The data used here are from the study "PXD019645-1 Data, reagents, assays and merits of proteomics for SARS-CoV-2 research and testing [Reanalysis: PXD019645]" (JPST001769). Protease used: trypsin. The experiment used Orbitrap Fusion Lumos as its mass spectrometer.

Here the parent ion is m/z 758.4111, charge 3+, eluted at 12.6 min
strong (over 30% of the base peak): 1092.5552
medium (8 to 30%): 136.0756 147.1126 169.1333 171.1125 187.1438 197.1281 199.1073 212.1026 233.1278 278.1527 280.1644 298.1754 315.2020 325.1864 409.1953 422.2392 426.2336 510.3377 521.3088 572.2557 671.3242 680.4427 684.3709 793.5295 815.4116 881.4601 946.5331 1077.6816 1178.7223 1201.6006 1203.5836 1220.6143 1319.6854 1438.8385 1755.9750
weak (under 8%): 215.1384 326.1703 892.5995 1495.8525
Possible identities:
- LTESSPYGPYTGQVLAVHILK, almost certain, 99%
Mods: none
Elemental formula: C105H165N25O31
Cleavages seen: 12 of 20
Measured neutral mass: 2272.211 Da
Stretches of unproven order: L1-T2, E3-S5, P6-Y7, P9-Y10, G12-Q13, A16-V17
Interpreted peaks:
ion	m/z
immonium Y	136.0756
y1	147.1126
y3(2+)	187.1438
b2-H2O	197.1281
b2	215.1384
b3-H2O	326.1703
y4	510.3377
y6	680.4427
y7	793.5295
y8	892.5995
y10	1077.6816
y11	1178.7223
y13	1438.8385
y14	1495.8525
y16	1755.9750
Apparently also in the isolation window: TPVQPNPIVYMMK (2+), giving b2 199.1073, y2 278.1527, b3 298.1754, y3 409.1953, b4 426.2336, y4 572.2557, y5 671.3242, y7 881.4601, b9 946.5331, y9 1092.5552, y10 1220.6143, y11 1319.6854